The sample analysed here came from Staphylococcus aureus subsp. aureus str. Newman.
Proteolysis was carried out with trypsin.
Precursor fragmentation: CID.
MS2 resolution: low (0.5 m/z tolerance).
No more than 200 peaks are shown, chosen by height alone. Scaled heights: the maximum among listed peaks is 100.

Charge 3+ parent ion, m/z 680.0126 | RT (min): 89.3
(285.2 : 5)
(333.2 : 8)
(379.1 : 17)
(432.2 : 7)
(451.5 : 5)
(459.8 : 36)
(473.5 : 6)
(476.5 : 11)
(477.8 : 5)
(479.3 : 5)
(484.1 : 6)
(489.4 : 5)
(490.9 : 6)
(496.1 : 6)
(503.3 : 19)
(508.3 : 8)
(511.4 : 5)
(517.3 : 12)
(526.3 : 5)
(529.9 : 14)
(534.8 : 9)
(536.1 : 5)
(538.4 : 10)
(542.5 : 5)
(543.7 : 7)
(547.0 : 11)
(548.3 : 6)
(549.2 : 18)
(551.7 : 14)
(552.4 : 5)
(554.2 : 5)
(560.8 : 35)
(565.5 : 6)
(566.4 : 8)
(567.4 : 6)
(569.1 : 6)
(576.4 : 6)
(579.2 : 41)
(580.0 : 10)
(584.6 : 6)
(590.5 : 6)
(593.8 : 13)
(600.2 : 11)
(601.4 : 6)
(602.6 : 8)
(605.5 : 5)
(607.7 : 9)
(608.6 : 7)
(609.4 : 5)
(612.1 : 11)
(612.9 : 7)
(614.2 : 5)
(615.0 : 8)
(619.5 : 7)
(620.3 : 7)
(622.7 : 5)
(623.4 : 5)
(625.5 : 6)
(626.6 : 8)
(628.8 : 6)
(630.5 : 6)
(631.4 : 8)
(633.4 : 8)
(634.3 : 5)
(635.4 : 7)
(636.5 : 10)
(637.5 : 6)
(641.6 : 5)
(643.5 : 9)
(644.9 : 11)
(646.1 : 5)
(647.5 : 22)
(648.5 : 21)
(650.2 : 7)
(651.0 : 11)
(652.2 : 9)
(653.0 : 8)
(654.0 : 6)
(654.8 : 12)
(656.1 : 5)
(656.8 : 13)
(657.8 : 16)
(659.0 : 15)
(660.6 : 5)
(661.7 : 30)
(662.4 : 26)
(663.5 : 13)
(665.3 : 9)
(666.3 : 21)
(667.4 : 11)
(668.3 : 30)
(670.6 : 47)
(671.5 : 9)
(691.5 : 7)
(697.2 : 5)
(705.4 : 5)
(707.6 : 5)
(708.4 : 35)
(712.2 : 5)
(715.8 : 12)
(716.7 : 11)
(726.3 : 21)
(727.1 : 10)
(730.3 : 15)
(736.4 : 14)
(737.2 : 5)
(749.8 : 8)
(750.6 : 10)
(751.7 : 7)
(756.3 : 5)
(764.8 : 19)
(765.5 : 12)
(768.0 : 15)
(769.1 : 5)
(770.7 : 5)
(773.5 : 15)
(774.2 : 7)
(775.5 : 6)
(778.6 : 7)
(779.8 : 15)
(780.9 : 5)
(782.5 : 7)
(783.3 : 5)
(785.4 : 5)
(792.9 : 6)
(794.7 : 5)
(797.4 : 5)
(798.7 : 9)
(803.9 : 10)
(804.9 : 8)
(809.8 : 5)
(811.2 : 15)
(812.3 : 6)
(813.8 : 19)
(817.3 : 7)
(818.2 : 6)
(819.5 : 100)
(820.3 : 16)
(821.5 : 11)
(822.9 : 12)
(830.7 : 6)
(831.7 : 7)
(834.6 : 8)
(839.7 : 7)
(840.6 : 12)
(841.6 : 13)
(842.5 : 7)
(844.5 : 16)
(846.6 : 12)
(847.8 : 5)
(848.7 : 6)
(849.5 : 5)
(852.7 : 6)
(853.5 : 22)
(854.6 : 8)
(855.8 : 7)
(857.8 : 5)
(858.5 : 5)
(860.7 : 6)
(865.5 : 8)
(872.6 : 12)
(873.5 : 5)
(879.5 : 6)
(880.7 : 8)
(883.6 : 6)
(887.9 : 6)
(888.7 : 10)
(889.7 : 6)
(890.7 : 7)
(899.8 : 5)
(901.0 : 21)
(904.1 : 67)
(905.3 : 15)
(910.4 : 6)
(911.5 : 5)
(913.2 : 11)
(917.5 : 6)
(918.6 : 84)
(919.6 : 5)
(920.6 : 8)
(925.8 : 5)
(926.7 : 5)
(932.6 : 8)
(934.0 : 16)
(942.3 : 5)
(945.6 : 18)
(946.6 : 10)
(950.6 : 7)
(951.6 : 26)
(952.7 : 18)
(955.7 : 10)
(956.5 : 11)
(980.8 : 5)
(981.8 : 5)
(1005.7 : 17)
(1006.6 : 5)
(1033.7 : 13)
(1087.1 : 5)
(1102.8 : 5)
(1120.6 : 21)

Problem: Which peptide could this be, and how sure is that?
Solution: KQYEVGEQASPIEFVTGR
How sure: confident

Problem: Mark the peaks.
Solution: 333.2 -> y3, 432.2 -> y4, 459.8 -> y8(2+), 503.3 -> y9(2+), 517.3 -> b9(2+), 549.2 -> b4, 560.8 -> b10(2+), 579.2 -> y5, 705.4 -> b6, 708.4 -> y6, 803.9 -> b14(2+), 853.5 -> b15(2+), 904.1 -> b16(2+), 918.6 -> y8, 919.6 -> y8+i, 955.7 -> y17(2+), 1005.7 -> y9, 1006.6 -> y9+i, 1033.7 -> b9, 1120.6 -> b10

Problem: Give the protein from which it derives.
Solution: GTP diphosphokinase (NWMN_0876, A0A0H3KBW0), residues 27 to 44.